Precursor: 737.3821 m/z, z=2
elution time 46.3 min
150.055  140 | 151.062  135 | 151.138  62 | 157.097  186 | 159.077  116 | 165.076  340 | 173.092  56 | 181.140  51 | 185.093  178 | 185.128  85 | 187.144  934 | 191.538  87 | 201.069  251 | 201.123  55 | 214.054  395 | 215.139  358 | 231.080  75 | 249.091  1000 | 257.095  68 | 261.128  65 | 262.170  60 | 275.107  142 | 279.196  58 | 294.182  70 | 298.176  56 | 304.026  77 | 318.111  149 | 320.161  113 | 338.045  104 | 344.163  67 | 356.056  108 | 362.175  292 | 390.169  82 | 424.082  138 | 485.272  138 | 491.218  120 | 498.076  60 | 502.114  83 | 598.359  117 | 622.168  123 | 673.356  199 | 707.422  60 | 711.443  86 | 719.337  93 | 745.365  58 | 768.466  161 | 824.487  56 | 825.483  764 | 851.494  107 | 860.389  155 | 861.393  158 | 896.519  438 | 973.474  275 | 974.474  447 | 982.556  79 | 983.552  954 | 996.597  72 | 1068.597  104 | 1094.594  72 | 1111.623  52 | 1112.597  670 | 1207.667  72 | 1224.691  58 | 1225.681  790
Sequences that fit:
1) TM(+15.99)LESAGGLIQTAR(+10.01) 99%
PTMs: oxidation on M2 and a heavy SILAC label on R14
Molecular formula: C54[13C]6H106N14[15N]4O22S
Monoisotopic mass: 1472.7532 Da
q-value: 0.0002
Taxon: Homo sapiens
Residues the ladder does not order: T1-M2, Q11-A13
Fragment ions:
150.055  140 ? | 151.062  135 ? | 151.138  62 ? | 157.097  186 ? | 159.077  116 internal SA | 165.076  340 ? | 173.092  56 internal TA | 181.140  51 ? | 185.093  178 b2-CH4SO+ | 185.128  85 y1+ | 187.144  934 ? | 191.538  87 ? | 201.069  251 ? | 201.123  55 ? | 214.054  395 ? | 215.139  358 ? | 231.080  75 b2-H2O+ | 249.091  1000 b2+ | 257.095  68 ? | 261.128  65 internal M(+15.99)L | 262.170  60 ? | 275.107  142 ? | 279.196  58 ? | 294.182  70 ? | 298.176  56 b3-CH4SO+ | 304.026  77 ? | 318.111  149 ? | 320.161  113 ? | 338.045  104 ? | 344.163  67 b3-H2O+ | 356.056  108 ? | 362.175  292 b3+ | 390.169  82 internal M(+15.99)LE | 424.082  138 ? | 485.272  138 y4+ | 491.218  120 b4+ | 498.076  60 ? | 502.114  83 ? | 598.359  117 y5+ | 622.168  123 ? | 673.356  199 ? | 707.422  60 ? | 711.443  86 y6+ | 719.337  93 ? | 745.365  58 ? | 768.466  161 y7+ | 824.487  56 ? | 825.483  764 y8+ | 851.494  107 ? | 860.389  155 ? | 861.393  158 ? | 896.519  438 y9+ | 973.474  275 ? | 974.474  447 ? | 982.556  79 ? | 983.552  954 y10+ | 996.597  72 ? | 1068.597  104 ? | 1094.594  72 y11-H2O+ | 1111.623  52 ? | 1112.597  670 y11+ | 1207.667  72 y12-H2O+ | 1224.691  58 ? | 1225.681  790 y12+

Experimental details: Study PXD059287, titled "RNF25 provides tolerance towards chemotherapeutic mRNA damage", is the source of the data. The biological source of the sample is Homo sapiens. Conditions of this sample: strain: HAP1; material: cells; dose: 5 µM; time: 4 hours; extract: diGly (ubiquitin remnant) peptide enrichment. The proteins had been digested by trypsin. Mass spectrometer: Q Exactive Plus. Fragmentation method: HCD.